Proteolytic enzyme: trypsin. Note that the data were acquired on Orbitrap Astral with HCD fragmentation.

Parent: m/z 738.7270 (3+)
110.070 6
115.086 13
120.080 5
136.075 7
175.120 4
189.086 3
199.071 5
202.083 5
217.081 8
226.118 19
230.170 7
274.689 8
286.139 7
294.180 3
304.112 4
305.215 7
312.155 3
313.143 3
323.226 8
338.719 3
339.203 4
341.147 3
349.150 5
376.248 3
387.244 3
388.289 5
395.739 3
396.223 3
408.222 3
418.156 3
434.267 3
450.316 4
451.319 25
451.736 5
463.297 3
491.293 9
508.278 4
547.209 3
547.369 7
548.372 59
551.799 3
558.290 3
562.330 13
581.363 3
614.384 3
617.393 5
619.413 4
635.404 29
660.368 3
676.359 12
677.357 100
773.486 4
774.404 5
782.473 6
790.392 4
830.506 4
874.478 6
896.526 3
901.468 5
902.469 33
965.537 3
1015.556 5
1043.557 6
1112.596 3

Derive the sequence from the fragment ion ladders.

The precursor has m/z 738.7270 and charge 3+, which gives a neutral mass of 2213.159 Da.

In the y series, reading runs from the C-terminus and begins at water plus a proton (19.018):
y1 451.319: +432.301 = K(+304.21)
y2 548.372: +97.053 = P
y3 635.404: +87.032 = S
y4 782.473: +147.069 = F
y ion 1112.596: +330.123 = a gap, left open
Delta mass, final y ion to intact peptide (MH+): 1101.57 = a gap, left open

b series read N-terminus first; origin at a proton (1.007):
b1 491.293: +490.286 = W with the terminal +304.21
b2 562.330: +71.037 = A
b3 677.357: +115.027 = D
b4 774.404: +97.047 = P
b5 902.469: +128.065 = Q
b6 1015.556: +113.087 = L/I

Between the cleavages of b 1015.556 and y 1112.596, by the precursor mass: 87.02 = S

What the steps support is [+304.2071]-WADPQLS<330.123>FSPK[+304.2071]; they leave the rest open. Read L as L or I.

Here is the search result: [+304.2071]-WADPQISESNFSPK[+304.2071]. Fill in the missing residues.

330.123 Da is ESN, whose residues add up to 330.118.
Calculated mass 2213.161 Da; observed 2213.159 Da.

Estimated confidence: 99%
Fragment ions:
b3 677.36
y2 548.37
b5 902.47
y3 635.40
y1 451.32
int(PQ) 226.12
b2 562.33
b1 491.29
int(SE) 217.08
y2^2 274.69
tag ion 305.22
y4 782.47
a5 874.48
b6 1015.56
int(SE-H2O) 199.07
imm(F) 120.08
b4 774.40
int(SNF) 349.15
y3-H2O 617.39
int(SN) 202.08
int(SES) 304.11
int(PQI) 339.20
int(SE-CO) 189.09
a1 463.30
int(SESN) 418.16
y7 1112.60
int(DPQ) 341.15
y6-H2O 965.54